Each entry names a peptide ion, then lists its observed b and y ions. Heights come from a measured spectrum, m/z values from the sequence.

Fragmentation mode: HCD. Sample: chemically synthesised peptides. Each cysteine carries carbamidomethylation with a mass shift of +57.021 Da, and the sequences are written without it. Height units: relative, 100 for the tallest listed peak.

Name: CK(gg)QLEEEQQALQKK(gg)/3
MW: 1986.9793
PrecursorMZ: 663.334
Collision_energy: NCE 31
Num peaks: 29
261.156 31 y1
315.700 3 y4(2+)
322.663 2 b4(2+)
351.219 2 y5(2+)
389.251 67 y2
403.176 23 b2
415.248 3 y6(2+)
451.705 10 b6(2+)
479.277 4 y7(2+)
516.227 24 b7(2+)
517.309 35 y3
531.234 29 b3
543.799 2 y8(2+)
580.256 20 b8(2+)
608.320 3 y9(2+)
630.393 80 y4
644.318 40 b4
672.841 3 y10(2+)
679.804 14 b10(2+)
701.430 100 y5
729.383 2 y11(2+)
773.361 42 b5
793.413 2 y12(2+)
829.489 27 y6
902.404 40 b6
957.548 7 y7
1031.446 28 b7
1086.590 3 y8
1159.505 13 b8

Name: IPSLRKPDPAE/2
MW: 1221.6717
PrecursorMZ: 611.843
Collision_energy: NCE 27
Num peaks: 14
148.060 5 y1
211.144 5 b2
219.098 2 y2
316.150 41 y3
454.272 5 b8(2+)
502.798 2 b9(2+)
506.775 5 y9(2+)
528.230 5 y5
538.317 15 b10(2+)
555.301 100 y10(2+)
695.456 2 b6
907.536 44 b8
1012.542 12 y9
1109.595 10 y10

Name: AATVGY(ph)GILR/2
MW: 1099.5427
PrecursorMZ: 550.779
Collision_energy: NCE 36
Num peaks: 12
143.081 10 b2
175.119 11 y1
244.129 13 b3
288.203 6 y2
379.683 3 y6(2+)
401.287 1 y3
429.218 4 y7(2+)
458.309 7 y4
701.338 10 y5
758.360 100 y6
857.428 25 y7
958.476 10 y8

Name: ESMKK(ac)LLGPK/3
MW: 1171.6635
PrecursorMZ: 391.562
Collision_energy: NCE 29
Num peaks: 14
147.113 16 y1
207.639 4 y4(2+)
244.166 44 y2
301.187 100 y3
349.234 1 y6(2+)
413.281 22 y7(2+)
414.271 79 y4
478.802 14 y8(2+)
522.318 10 y9(2+)
527.355 17 y5
646.323 1 b5
697.461 14 y6
759.407 2 b6
825.556 6 y7